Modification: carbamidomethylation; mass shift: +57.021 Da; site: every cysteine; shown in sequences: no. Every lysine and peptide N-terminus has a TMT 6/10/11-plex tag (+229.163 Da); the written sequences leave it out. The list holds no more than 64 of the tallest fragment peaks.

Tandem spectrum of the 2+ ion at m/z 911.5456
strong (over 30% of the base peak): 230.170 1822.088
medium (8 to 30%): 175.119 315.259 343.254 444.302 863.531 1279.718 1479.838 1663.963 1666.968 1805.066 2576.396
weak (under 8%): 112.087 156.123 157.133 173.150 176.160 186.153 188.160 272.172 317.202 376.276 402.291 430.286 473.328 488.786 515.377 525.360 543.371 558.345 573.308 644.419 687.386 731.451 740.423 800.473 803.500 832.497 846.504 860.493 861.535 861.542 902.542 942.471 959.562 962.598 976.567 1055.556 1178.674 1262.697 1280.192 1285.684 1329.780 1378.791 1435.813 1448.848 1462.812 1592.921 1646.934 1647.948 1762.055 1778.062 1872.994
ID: ITVTSEVPFSKR, probability 0.99
Chemical formula: C77[13C]8H142N18[15N]2O23; Precursor mass error: +0.0 ppm; Share of listed intensity explained: 66%; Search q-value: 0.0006; Source protein: Large ribosomal subunit protein eL22 (RPL22, P35268); Position in protein: 70-81; Precursor neutral mass: 1821.077 Da; Order not fixed by the main ion series: P8-K11
Ions assigned:
  175.119 y1
  863.531 y5
  962.598 y6
  1178.674 y8
  1279.718 y9
  1378.791 y10
  1479.838 y11
  740.423 y11(2+)
  343.254 b1
  444.302 b2
  543.371 b3
  644.419 b4
  731.451 b5
  860.493 b6
  959.562 b7
  846.504 y5-NH3
  1262.697 y9-NH3
  1462.812 y11-NH3
  525.360 b3-H2O
  315.259 a1
  515.377 a3
  832.497 a6
  902.542 prec-H2O(2+)
  1822.088 prec
  112.087 imm R-NH3
  230.170 cleaved tag

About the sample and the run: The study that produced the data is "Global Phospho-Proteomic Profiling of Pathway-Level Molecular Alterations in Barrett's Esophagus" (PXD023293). Species of origin: Homo sapiens. Conditions of this sample: material: esophageal biopsy; multiplexed: Barrett's esophagus, paired adjacent normal and non-Barrett's control biopsies. The peptides result from digestion with trypsin. Acquired on Q Exactive HF-X. Fragments with a clear isotope pattern were recalculated as singly charged ions.